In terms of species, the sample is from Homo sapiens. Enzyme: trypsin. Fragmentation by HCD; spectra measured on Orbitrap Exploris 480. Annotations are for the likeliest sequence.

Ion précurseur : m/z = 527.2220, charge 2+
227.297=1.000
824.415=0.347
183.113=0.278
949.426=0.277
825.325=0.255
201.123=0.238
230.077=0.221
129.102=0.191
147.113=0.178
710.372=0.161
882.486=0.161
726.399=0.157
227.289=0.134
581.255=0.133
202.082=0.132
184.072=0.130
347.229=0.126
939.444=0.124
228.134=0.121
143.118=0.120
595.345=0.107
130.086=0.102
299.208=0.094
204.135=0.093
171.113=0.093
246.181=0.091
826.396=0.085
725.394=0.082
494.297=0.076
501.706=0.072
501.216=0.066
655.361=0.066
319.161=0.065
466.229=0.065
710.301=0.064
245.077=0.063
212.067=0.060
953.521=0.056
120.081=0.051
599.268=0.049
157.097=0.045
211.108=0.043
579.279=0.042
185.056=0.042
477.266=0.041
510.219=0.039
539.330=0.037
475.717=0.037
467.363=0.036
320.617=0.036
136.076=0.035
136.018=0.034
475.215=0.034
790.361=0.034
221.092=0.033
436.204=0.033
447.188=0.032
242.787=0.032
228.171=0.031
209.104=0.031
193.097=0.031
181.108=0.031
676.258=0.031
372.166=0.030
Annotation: y1 +K = 147.113 | y2 +G = 204.135 | y3 +D = 319.161 | y4 +F = 466.229 | y5 +D = 581.255 | y6 +E = 710.301 | y7 +D = 825.325 | y1-H2O = 129.102 | y1-NH3 = 130.086 | b2-H2O = 211.108 | a2 = 201.123 | immonium F = 120.081
Putative peptide: EVDEDFDGK - confident, 99%
Modified residues: none | Elemental formula: C44H64N10O20 | Theoretical neutral mass: 1052.4298 Da | Explained intensity: 22% | Cleavages seen: 7 of 8 | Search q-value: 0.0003 | Neutral mass: 1052.429 Da | Residues whose order the peaks leave open: E1-V2
Likely also present: NDNDTFTVK [z=2] - b2 = 230.077 | y2 = 246.181 | y3 = 347.229 | y4 = 494.297 | y5 = 595.345 | y6 = 710.372 | y7 = 824.415 | y8 = 939.444